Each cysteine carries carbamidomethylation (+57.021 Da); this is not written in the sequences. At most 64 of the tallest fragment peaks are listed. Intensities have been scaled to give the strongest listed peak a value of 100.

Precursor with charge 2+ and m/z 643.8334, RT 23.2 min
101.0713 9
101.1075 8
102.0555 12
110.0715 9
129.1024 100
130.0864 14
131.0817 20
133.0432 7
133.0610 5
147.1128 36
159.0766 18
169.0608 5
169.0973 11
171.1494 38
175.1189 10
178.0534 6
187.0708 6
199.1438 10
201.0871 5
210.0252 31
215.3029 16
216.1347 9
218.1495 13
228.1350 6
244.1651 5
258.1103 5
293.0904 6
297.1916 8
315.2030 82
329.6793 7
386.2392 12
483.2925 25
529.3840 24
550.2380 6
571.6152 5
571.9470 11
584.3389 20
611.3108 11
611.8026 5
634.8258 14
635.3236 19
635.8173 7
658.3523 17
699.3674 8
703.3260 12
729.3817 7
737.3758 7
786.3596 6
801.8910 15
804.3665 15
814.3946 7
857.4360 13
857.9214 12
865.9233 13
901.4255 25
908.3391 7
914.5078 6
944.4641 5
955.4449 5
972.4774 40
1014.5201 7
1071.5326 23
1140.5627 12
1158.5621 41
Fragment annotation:
ion	m/z
a_1	101.1075
y_1-H2O	129.1024
y_1-NH3	130.0864
y_1	147.1128
internal-PA	169.0973
b_2	216.1347
y_2	218.1495
y_3-H2O	297.1916
y_3	315.2030
b_4	386.2392
y_5	483.2925
y_6	584.3389
parent-H2O(2+)	634.8258
parent-NH3(2+)	635.3236
y_7	699.3674
b_7	703.3260
b_8-H2O	786.3596
b_8	804.3665
y_8	814.3946
b_9	901.4255
b_10-NH3	955.4449
y_10	1014.5201
y_11	1071.5326
b_12	1140.5627
y_12	1158.5621
Peptide call: KSGLSDDTPAPAK [very strong]
Modifications: none
Mass error: +0.7 ppm
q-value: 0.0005
Taxon: Ectocarpus siliculosus
Observed mass: 1285.652 Da
Specificity: one end was not made by the enzyme
Residues the ladder does not order: none

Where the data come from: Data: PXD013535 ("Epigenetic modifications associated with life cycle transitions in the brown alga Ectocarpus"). Sample from Ectocarpus siliculosus. Recorded for this sample: strain: Ec32; material: histones from isolated nuclei; extract: acid-extracted histones, SDS-PAGE gel band, protease digest. Enzyme: trypsin. Precursors were fragmented using HCD; instrument: Q Exactive HF-X.